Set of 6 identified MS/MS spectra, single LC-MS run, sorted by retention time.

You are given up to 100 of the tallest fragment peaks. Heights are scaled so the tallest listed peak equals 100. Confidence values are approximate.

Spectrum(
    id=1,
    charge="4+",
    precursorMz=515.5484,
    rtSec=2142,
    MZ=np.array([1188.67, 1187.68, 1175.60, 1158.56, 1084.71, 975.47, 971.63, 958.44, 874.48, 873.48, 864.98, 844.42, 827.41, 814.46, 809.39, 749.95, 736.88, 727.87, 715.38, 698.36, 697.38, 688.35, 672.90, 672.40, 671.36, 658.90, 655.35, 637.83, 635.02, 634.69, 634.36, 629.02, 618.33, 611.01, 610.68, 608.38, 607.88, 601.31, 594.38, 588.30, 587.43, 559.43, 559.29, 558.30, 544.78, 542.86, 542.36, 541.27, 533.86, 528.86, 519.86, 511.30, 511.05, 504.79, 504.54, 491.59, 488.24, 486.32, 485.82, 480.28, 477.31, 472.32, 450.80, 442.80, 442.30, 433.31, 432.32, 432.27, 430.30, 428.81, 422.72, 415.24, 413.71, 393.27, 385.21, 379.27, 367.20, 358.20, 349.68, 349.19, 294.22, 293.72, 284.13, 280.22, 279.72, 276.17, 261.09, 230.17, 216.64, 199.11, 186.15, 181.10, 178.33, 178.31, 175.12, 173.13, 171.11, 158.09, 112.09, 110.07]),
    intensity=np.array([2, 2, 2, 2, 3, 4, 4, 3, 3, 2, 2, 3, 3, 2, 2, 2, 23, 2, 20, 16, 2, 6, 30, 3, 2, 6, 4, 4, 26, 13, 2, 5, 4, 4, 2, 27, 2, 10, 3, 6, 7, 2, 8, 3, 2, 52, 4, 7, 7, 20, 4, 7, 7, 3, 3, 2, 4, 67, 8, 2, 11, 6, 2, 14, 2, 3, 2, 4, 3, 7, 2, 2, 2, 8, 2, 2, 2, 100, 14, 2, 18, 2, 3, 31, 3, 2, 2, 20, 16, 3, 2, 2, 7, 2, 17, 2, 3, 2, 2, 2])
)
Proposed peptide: (+229.16)-K(+229.16)PTVSIMEPGETRR
Est. probability: 99%
Matched intensity: 74%
Taxon: Homo sapiens
Order not fixed by the main ion series: none
Fragment matches: {"y1": 175.12, "y3": 432.27, "y3 2+": 216.64, "y5": 618.33, "y6": 715.38, "y6 2+": 358.20, "y7": 844.42, "y7 2+": 422.72, "y8": 975.47, "y8 2+": 488.24, "y9 2+": 544.78, "y10": 1175.60, "y10 2+": 588.30, "y11 2+": 637.83, "y12 2+": 688.35, "y13 2+": 736.88, "y13 3+": 491.59, "b1": 587.43, "b1 2+": 294.22, "b3 2+": 393.27, "b4 2+": 442.80, "b5": 971.63, "b5 2+": 486.32, "b6": 1084.71, "b6 2+": 542.86, "b7 2+": 608.38, "b8 2+": 672.90, "b10 2+": 749.95, "b11 2+": 814.46, "b12 2+": 864.98, "b13 3+": 629.02, "y1-NH3": 158.09, "y3-NH3": 415.24, "y5-NH3": 601.31, "y6-H2O": 697.38, "y6-NH3": 698.36, "y6-H2O 2+": 349.19, "y6-NH3 2+": 349.68, "y7-NH3": 827.41, "y7-H2O 2+": 413.71, "y8-NH3": 958.44, "y10-NH3": 1158.56, "y13-H2O 2+": 727.87, "b5-H2O 2+": 477.31, "b6-H2O 2+": 533.86, "a1": 559.43, "parent-H2O 4+": 511.05, "parent-NH3 4+": 511.30, "int. PT-CO": 171.11, "int. PT-H2O": 181.10, "int. PT": 199.11, "int. ME": 261.09, "int. EPG": 284.13, "int. PTVS": 385.21, "int. PGETR": 541.27, "R-NH3 immonium": 112.09, "cleaved tag": 230.17}

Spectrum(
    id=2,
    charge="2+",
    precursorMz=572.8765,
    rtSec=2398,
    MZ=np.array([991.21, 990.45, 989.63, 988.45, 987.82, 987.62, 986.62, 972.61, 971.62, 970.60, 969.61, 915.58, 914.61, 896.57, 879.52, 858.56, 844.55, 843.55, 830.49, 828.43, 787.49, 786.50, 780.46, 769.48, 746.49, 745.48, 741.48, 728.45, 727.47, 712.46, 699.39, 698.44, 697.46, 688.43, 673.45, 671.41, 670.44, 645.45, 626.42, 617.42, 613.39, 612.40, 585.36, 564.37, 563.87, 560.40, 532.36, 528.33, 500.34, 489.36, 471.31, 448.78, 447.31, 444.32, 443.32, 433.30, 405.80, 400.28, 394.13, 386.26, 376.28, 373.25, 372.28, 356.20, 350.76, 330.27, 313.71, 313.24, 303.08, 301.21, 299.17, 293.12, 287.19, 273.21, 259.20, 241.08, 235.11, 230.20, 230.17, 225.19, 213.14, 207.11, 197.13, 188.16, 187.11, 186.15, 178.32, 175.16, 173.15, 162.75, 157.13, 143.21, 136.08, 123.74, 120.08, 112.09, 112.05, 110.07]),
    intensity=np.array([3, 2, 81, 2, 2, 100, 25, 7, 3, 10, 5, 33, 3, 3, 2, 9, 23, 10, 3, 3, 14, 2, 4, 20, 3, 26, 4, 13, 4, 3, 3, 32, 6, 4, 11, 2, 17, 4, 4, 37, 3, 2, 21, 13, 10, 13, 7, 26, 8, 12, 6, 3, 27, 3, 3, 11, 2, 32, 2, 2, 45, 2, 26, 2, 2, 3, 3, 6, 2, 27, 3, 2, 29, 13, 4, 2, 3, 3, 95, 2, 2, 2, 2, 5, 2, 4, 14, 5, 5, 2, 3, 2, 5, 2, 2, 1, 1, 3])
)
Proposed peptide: (+229.16)-GIQGLAK(+229.16)
Est. probability: 99%
Matched intensity: 47%
Taxon: Homo sapiens
Order not fixed by the main ion series: none
Fragment matches: {"y1": 376.28, "y2": 447.31, "y3": 560.40, "y4": 617.42, "y5": 745.48, "y6": 858.56, "b1": 287.19, "b2": 400.28, "b3": 528.33, "b4": 585.36, "b5": 698.44, "b6": 769.48, "y5-NH3": 728.45, "a1": 259.20, "a2": 372.28, "a3": 500.34, "a5": 670.44, "a6": 741.48, "parent-H2O 2+": 563.87, "parent-NH3 2+": 564.37, "int. IQG": 299.17, "cleaved tag": 230.17}

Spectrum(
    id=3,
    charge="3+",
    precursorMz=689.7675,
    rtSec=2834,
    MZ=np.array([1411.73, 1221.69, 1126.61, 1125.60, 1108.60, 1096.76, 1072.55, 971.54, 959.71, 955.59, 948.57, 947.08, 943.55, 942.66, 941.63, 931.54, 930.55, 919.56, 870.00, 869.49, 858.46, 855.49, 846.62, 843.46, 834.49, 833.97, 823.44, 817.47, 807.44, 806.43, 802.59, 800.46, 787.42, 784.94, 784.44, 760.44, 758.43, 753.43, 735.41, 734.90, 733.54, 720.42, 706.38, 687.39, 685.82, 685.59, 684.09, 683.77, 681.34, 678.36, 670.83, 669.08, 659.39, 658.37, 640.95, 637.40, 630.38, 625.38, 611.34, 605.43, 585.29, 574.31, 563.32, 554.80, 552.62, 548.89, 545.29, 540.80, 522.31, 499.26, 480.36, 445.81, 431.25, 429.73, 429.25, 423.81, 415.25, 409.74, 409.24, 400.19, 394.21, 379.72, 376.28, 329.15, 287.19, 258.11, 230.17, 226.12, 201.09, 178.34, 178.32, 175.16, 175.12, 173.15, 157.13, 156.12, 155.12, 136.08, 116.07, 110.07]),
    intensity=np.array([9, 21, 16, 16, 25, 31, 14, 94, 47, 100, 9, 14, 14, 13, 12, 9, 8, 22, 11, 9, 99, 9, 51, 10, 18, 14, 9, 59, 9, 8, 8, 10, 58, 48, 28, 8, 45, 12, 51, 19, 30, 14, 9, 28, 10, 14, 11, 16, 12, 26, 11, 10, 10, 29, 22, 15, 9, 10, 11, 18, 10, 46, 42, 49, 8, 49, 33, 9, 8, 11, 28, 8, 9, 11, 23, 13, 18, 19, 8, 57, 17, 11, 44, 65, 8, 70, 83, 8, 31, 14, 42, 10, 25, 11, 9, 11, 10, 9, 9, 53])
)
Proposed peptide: (+229.16)-GSGNLEAIHIIK(+229.16)K(+229.16)
Est. probability: 99%
Matched intensity: 40%
Taxon: Homo sapiens
Order not fixed by the main ion series: S2-G3
Fragment matches: {"y1": 376.28, "y2": 733.54, "y3": 846.62, "y3 2+": 423.81, "y4": 959.71, "y4 2+": 480.36, "y5": 1096.76, "y5 2+": 548.89, "y6 2+": 605.43, "y7 2+": 640.95, "b1": 287.19, "b3": 431.25, "b4": 545.29, "b5": 658.37, "b6": 787.42, "b7": 858.46, "b8": 971.54, "b9": 1108.60, "b9 2+": 554.80, "b10": 1221.69, "b10 2+": 611.34, "a8": 943.55, "parent-H2O 3+": 683.77, "parent-NH3 3+": 684.09, "H immonium": 110.07, "cleaved tag": 230.17}
Looks chimeric with: (+229.16)-AASDIAM(+15.99)TELPPTHPIR, 3+, precursor 689.04. Ions: y1 175.12, b4 574.31, b5 687.39, y6 720.42, b6 758.43, y7 817.47, y8 930.55

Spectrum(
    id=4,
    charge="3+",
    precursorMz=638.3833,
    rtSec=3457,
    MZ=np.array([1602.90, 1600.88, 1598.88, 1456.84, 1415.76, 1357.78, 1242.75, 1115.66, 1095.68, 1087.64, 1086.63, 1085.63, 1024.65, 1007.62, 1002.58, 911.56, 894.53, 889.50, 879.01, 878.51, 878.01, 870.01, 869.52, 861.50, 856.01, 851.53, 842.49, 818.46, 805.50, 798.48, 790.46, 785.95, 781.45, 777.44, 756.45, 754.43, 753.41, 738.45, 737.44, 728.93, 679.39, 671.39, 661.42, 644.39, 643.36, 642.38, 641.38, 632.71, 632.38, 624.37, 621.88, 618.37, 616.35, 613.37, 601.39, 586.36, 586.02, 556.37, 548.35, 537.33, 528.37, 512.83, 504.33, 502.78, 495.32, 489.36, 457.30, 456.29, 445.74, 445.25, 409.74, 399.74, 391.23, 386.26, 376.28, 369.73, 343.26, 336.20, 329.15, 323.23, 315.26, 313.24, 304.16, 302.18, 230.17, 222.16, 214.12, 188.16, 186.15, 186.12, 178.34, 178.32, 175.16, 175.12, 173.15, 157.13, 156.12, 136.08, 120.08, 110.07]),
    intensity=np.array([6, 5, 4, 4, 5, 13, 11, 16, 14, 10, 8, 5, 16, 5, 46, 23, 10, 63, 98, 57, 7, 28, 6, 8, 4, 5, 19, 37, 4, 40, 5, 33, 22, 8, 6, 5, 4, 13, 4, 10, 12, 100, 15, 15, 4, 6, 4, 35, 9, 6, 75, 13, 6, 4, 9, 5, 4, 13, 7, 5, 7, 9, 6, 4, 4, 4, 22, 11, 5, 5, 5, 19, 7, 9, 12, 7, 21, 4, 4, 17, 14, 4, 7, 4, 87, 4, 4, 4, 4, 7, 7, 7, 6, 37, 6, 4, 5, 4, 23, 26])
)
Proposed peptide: (+229.16)-LNVDFALIHK(+229.16)ER
Est. probability: 99%
Matched intensity: 67%
Order not fixed by the main ion series: none
Fragment matches: {"y1": 175.12, "y2": 304.16, "y3": 661.42, "y4": 798.48, "y4 2+": 399.74, "y5": 911.56, "y5 2+": 456.29, "y6": 1024.65, "y6 2+": 512.83, "y7": 1095.68, "y7 2+": 548.35, "y8": 1242.75, "y8 2+": 621.88, "y9": 1357.78, "y9 2+": 679.39, "y10": 1456.84, "y10 2+": 728.93, "y11 2+": 785.95, "b1": 343.26, "b2": 457.30, "b3": 556.37, "b4": 671.39, "b5": 818.46, "b6": 889.50, "b7": 1002.58, "b8": 1115.66, "b10 2+": 805.50, "y3-NH3": 644.39, "y4-NH3": 781.45, "y4-NH3 2+": 391.23, "y5-NH3": 894.53, "y6-NH3": 1007.62, "y8-NH3 2+": 613.37, "y11-NH3 2+": 777.44, "b11-NH3 2+": 861.50, "a1": 315.26, "a3": 528.37, "a5": 790.46, "parent-H2O 3+": 632.38, "parent-NH3 3+": 632.71, "int. NV-CO": 186.12, "int. NV": 214.12, "int. NVD": 329.15, "int. HK(+229.16)": 495.32, "int. HK(+229.16)E": 624.37, "H immonium": 110.07, "F immonium": 120.08, "cleaved tag": 230.17}

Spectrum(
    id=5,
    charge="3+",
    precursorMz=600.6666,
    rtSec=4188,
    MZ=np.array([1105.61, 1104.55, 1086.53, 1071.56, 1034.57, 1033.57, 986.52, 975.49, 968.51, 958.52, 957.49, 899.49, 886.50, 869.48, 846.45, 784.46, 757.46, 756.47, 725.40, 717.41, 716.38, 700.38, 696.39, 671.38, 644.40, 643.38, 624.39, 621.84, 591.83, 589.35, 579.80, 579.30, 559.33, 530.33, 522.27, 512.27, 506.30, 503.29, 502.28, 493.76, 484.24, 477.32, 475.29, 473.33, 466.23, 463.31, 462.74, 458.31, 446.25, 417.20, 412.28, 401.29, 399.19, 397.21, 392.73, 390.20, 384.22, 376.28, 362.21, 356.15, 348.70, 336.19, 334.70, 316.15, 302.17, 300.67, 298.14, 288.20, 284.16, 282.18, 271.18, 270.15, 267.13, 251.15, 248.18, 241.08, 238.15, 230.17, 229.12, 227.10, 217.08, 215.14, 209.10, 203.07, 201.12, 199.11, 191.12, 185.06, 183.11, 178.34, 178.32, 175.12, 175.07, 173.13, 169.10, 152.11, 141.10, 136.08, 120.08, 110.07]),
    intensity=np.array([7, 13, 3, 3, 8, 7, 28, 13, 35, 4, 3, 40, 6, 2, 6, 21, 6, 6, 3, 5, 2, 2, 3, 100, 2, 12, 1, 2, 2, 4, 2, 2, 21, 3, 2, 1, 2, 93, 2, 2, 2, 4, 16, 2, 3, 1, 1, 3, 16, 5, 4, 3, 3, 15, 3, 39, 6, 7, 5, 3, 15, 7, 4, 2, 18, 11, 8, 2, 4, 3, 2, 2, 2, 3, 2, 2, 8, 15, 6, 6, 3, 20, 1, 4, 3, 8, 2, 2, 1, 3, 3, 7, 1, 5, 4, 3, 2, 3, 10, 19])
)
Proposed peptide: (+229.16)-TDLHAFENLEIIR
Est. probability: 99%
Matched intensity: 18%
Taxon: Homo sapiens
Order not fixed by the main ion series: T1-D2, N8-L9
Fragment matches: {"y1": 175.12, "y2": 288.20, "y3": 401.29, "y4": 530.33, "y6": 757.46, "y7": 886.50, "y8": 1033.57, "b2": 446.25, "b3": 559.33, "b4": 696.39, "b4 2+": 348.70, "b5 2+": 384.22, "b7 2+": 522.27, "y2-NH3": 271.18, "y7-NH3": 869.48, "H immonium": 110.07, "F immonium": 120.08, "cleaved tag": 230.17, "y8 iso1": 1034.57}

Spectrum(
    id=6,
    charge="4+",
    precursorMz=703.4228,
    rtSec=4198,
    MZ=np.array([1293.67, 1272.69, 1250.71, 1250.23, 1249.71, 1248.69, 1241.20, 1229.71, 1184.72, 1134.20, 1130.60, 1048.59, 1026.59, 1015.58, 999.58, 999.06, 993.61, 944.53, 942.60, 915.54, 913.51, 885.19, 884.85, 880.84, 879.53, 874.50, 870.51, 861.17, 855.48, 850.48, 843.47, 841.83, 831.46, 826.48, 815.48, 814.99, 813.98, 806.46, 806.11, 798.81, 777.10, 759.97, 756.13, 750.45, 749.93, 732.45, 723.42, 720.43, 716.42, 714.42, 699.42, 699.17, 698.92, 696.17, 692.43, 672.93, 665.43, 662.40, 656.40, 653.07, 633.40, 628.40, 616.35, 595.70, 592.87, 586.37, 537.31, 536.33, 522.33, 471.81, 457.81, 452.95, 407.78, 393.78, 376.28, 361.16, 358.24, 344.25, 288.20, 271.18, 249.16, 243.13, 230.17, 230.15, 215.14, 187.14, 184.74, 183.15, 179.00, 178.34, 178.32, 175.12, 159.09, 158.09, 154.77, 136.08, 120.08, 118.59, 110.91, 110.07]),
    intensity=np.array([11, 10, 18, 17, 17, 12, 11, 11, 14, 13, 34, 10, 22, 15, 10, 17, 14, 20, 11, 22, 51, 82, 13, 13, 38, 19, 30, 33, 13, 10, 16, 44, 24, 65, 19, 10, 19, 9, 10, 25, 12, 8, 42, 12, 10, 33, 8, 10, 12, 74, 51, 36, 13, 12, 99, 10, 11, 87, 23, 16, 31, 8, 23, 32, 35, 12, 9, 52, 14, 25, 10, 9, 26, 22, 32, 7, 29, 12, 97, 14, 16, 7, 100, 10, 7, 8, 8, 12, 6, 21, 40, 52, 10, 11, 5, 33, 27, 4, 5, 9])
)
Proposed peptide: (+229.16)-QK(+229.16)VQELQDK(+229.16)LSPLAQELR
Est. probability: 99%
Matched intensity: 57%
Taxon: Bos taurus
Order not fixed by the main ion series: Q1-K2, P12-L13
Fragment matches: {"y1": 175.12, "y2": 288.20, "y5": 616.35, "y7": 826.48, "y8": 913.51, "y9": 1026.59, "y10 2+": 692.43, "y11 2+": 749.93, "y12 2+": 813.98, "y13 2+": 870.51, "y15 2+": 999.06, "y16 2+": 1048.59, "b2 2+": 358.24, "b3 2+": 407.78, "b4": 942.60, "b4 2+": 471.81, "b5 2+": 536.33, "b6 2+": 592.87, "b8 2+": 714.42, "b9 3+": 595.70, "b10 3+": 633.40, "b11 3+": 662.40, "b13 3+": 732.45, "b14 3+": 756.13, "b15 3+": 798.81, "b16 3+": 841.83, "b17 3+": 879.53, "y1-NH3": 158.09, "y2-NH3": 271.18, "parent-H2O 4+": 698.92, "parent-NH3 4+": 699.17, "int. EL-CO": 215.14, "int. EL": 243.13, "int. DK(+229.16)L": 586.37, "cleaved tag": 230.17, "parent-NH3 4+ iso1": 699.42}

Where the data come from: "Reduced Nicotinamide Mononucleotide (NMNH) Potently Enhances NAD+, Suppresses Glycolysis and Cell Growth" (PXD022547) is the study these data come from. The sample material stems from Homo sapiens. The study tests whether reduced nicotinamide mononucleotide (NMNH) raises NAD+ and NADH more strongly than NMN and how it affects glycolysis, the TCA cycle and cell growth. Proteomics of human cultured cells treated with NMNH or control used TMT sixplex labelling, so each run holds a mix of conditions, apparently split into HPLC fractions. Sample details: material: cultured cells. enzyme=trypsin. Note that the data were acquired on Orbitrap Fusion Lumos with HCD fragmentation.